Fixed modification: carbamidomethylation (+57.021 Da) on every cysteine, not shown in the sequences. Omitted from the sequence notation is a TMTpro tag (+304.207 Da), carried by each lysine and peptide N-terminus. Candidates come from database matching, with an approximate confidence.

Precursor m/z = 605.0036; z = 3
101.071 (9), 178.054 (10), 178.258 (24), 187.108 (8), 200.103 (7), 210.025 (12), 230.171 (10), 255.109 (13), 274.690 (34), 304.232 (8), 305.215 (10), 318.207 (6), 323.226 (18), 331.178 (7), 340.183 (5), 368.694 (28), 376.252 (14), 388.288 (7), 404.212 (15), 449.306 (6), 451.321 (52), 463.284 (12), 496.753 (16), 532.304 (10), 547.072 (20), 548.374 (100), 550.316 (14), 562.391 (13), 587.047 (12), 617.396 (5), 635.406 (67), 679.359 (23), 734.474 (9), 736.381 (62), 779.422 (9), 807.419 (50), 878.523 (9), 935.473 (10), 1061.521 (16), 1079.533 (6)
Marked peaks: 101.07 is imm(Q), 187.11 is internal-SV, 200.10 is internal-AQ, 274.69 is y2++, 305.22 is intact tag, 318.21 is y3++, 376.25 is b1, 451.32 is y1, 463.28 is b2, 532.30 is b3-H2O, 548.37 is y2, 550.32 is b3, 617.40 is y3-H2O, 635.41 is y3, 679.36 is b4, 734.47 is y4, 736.38 is b5, 779.42 is a6, 807.42 is b6, 878.52 is y6, 935.47 is b7, 1061.52 is b9-H2O, 1079.53 is b9
Sequence: ASSEGAQGSVSPK (99%)
Modified residues: only the fixed ones; Molecular formula: C64[13C]14H131N17[15N]4O27; Theoretical neutral mass: 1811.9874 Da; Mass error: +0.8 ppm; Share of listed intensity explained: 71%; Bonds covered: 11 of 12; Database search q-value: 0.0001; Observed mass: 1811.989 Da

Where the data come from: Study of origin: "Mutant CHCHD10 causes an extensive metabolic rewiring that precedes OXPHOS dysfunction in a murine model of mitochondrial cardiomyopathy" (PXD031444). Material from Mus musculus was analysed. Digestion was done with trypsin. Instrument = Orbitrap Fusion Lumos; fragmentation = HCD.